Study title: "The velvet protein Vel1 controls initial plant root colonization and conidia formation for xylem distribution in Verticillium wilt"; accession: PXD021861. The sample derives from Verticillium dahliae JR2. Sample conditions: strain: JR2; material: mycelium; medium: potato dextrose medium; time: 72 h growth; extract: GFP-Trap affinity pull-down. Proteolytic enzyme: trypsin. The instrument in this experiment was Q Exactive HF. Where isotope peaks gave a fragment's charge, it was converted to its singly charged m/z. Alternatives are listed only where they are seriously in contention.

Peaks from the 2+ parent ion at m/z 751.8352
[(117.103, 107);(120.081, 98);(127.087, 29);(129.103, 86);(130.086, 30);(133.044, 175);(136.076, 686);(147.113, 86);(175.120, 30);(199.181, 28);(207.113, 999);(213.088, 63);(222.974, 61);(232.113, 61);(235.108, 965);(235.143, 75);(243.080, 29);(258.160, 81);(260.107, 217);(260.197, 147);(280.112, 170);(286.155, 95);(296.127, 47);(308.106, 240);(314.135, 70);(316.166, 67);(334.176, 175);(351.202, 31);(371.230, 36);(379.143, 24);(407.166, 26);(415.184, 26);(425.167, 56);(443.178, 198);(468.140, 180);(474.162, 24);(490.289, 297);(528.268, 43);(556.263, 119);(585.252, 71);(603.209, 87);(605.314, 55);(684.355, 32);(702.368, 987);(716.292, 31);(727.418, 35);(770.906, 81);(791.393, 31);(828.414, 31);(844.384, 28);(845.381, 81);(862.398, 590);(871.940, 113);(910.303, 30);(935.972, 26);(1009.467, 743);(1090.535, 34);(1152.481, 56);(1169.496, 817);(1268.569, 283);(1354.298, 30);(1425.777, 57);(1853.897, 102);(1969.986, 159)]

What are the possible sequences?
AYVC[Carbamidomethyl]FC[Carbamidomethyl]PDTEIK
Estimated confidence: 0.99

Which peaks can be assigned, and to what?
147.11: y1, 260.20: y2, 490.29: y4, 605.31: y5, 702.37: y6, 862.40: y7, 1009.47: y8, 1169.50: y9, 585.25: y9²⁺, 1268.57: y10, 235.11: b2, 334.18: b3, 129.10: y1-H2O, 130.09: y1-NH3, 371.23: y3-H2O, 684.36: y6-H2O, 844.38: y7-H2O, 1152.48: y9-NH3, 316.17: b3-H2O, 207.11: a2, 213.09: int(PD), 232.11: int(VC[Carbamidomethyl]-CO), 260.11: int(VC[Carbamidomethyl]), 280.11: int(C[Carbamidomethyl]F-CO), 296.13: int(PDT-H2O), 308.11: int(C[Carbamidomethyl]F), 314.14: int(PDT), 443.18: int(PDTE), 468.14: int(C[Carbamidomethyl]FC[Carbamidomethyl]), 556.26: int(PDTEI), 120.08: immonium F, 133.04: immonium C(cam), 136.08: immonium Y

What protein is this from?
glutamine--tRNA ligase (VDGE_08134, A0A444RZL4), residues 187 to 198 (shared; other genes: 1).

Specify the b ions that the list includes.
b2 and b3.

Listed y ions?
y1, y2, y4, y5, y6, y7, y8, y9 and y10.